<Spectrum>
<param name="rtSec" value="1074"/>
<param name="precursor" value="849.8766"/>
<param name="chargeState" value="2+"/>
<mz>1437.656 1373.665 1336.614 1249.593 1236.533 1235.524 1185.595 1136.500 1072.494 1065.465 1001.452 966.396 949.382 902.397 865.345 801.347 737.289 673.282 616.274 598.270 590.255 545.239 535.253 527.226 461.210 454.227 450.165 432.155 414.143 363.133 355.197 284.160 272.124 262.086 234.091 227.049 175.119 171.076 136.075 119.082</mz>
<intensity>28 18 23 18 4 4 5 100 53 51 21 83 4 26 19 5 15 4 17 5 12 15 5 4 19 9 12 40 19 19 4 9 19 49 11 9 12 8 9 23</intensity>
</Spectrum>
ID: TC[Carbamidomethyl]TSIAVTQM[Oxidation]EGNDR
Match confidence: 99%
Mods: carbamidomethylation on C2 and oxidation on M10; Chemical formula: C65H111N21O28S2; Error: +2.2 ppm; Explained intensity: 73%; Cleavages seen: 11 of 14; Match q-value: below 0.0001; Neutral mass: 1697.739 Da
Identified fragments:
  175.12 y1
  234.09 a2
  262.09 b2
  363.13 b3
  432.16 b4-H2O
  450.17 b4
  461.21 y4
  545.24 b5-H2O
  590.26 y5
  616.27 b6-H2O
  737.29 y6
  801.35 y7-CH4SO
  865.35 y7
  902.40 y8-CH4SO
  966.40 y8
  1065.47 y9
  1136.50 y10
  1249.59 y11
  1336.61 y12
  1373.67 y13-CH4SO
  1437.66 y13

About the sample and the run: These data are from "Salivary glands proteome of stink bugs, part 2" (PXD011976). The sample was sourced from Nezara viridula. Sample conditions: material: salivary glands; sex and stage: mature female; extract: soluble protein extract, trypsin digest. Protein cleavage by trypsin. The instrument in this experiment was Q Exactive Plus.